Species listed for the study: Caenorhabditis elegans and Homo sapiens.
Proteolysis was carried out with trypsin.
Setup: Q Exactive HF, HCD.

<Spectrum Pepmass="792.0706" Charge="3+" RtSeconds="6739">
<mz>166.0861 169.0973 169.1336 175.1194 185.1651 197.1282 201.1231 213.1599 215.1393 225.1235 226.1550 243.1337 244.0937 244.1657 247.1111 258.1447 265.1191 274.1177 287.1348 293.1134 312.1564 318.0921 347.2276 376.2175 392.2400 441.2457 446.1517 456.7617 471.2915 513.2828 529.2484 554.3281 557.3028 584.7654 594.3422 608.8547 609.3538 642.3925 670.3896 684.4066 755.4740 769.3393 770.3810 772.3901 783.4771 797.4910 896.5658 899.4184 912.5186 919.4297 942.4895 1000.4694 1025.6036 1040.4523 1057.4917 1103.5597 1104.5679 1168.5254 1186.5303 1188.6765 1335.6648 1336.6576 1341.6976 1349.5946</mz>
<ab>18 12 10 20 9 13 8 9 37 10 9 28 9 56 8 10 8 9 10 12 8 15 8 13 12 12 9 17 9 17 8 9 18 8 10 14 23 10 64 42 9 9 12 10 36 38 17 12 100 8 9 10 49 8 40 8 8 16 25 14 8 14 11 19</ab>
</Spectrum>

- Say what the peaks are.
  [(215.1393, "internal EL-CO"), (225.1235, "internal EL-H2O"), (243.1337, "internal EL"), (258.1447, "y2-NH3"), (265.1191, "internal YE-CO"), (293.1134, "internal YE"), (376.2175, "y3"), (392.2400, "b7(2+)"), (456.7617, "b8(2+)"), (513.2828, "y4"), (529.2484, "y9(2+)"), (557.3028, "b5"), (584.7654, "y10-H2O(2+)"), (642.3925, "a6"), (670.3896, "b6"), (755.4740, "a7"), (770.3810, "y6"), (783.4771, "b7"), (899.4184, "y7"), (912.5186, "b8"), (1000.4694, "y8"), (1025.6036, "b9"), (1040.4523, "y9-NH3"), (1057.4917, "y9"), (1168.5254, "y10-H2O"), (1186.5303, "y10"), (1188.6765, "b10"), (1349.5946, "y11")]

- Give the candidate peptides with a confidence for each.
  RTELGIIELYEGTEEQHTQK
Chance of being right: 0.99

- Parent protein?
  ER membrane protein complex subunit 1 (emc-1, H2L0C0, Caenorhabditis elegans), residues 752 to 771.